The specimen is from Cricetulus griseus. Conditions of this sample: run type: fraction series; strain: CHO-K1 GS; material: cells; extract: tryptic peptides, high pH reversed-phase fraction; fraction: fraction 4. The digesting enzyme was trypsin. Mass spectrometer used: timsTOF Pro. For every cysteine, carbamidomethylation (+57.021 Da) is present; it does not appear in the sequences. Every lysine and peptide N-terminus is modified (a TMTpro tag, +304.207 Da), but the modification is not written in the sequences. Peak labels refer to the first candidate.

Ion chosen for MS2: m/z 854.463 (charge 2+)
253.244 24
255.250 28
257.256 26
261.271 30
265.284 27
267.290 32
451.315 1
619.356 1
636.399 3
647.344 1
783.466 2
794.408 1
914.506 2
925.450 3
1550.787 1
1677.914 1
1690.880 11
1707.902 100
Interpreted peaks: 451.315 is y1 | 636.399 is y3 | 647.344 is b3 | 783.466 is y4 | 794.408 is b4 | 914.506 is y5 | 925.450 is b5 | 1707.902 is precursor
Leading candidate: NNNFMFGQK
Confidence: 90%
PTMs: only the fixed ones; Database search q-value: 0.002; Observed mass: 1706.911 Da; Peptide ends: one end was not made by the enzyme; Stretches of unproven order: N1-N3, G7-Q8